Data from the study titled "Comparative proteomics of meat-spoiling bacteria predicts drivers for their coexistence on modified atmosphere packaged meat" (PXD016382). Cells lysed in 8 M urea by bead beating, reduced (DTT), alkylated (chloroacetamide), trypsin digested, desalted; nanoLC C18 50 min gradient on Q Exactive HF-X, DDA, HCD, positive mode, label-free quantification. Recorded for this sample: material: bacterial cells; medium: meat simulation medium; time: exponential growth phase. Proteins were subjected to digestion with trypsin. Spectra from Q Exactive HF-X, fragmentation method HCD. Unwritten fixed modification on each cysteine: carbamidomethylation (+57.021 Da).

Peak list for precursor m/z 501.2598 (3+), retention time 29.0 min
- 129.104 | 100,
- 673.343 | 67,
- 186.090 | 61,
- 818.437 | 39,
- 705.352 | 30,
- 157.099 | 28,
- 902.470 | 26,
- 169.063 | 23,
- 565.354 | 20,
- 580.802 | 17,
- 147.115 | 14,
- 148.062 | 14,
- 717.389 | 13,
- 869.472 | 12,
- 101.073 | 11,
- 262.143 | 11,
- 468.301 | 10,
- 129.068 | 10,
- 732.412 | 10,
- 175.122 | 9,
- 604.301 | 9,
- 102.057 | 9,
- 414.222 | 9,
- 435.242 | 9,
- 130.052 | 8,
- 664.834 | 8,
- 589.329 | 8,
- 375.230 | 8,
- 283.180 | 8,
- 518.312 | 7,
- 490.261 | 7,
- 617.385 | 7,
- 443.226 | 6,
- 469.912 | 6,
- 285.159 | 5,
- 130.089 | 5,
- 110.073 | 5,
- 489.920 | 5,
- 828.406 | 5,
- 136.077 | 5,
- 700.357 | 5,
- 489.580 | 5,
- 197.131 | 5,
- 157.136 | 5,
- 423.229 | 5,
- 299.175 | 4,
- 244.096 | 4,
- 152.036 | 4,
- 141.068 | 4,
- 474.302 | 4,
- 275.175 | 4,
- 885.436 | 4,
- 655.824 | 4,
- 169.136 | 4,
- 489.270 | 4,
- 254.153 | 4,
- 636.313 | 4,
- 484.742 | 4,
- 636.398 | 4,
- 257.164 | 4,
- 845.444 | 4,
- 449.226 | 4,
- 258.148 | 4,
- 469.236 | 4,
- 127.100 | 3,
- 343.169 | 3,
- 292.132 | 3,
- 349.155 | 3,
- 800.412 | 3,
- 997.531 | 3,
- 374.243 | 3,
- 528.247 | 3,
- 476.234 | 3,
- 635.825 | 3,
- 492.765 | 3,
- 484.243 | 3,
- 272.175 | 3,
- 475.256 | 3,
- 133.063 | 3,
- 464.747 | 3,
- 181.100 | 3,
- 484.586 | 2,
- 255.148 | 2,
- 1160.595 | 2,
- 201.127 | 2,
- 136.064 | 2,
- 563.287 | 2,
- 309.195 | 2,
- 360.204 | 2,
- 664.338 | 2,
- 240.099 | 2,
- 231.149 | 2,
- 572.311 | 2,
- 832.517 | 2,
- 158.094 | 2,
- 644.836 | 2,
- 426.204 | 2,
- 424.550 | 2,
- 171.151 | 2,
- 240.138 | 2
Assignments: y_1 +R 175.122, y_4 +SQK 518.312, y_5 +V 617.385, y_5²⁺ 309.195, y_6 +D 732.412, y_7 +H 869.472, y_7²⁺ 435.242, y_8 +Q 997.531, y_9 +Y 1160.595, y_9²⁺ 580.802, y_10²⁺ +Q 644.836, y_11²⁺ +G 673.343, b_2 +GV 157.099, y_1-NH3 158.094, y_8-H2O²⁺ 490.261, y_10-H2O²⁺ 635.825, y_10-NH3²⁺ 636.313, y_11-H2O²⁺ 664.338, y_11-NH3²⁺ 664.834, b_12-NH3²⁺ 655.824, a_2 129.104, internal-VGQ 285.159, internal-GQY 349.155, imm(Q) 101.073, imm(H) 110.073, imm(Y) 136.077
Plausible peptides:
#1 GVGQYQHDVSQKR | secure, 99%
PTMs: none; Formula: C63H100N22O21; Mass error: +9.5 ppm; Intensity explained: 39%; Precursor neutral mass: 1500.758 Da; Order taken from the database: G1-V2, S10-K12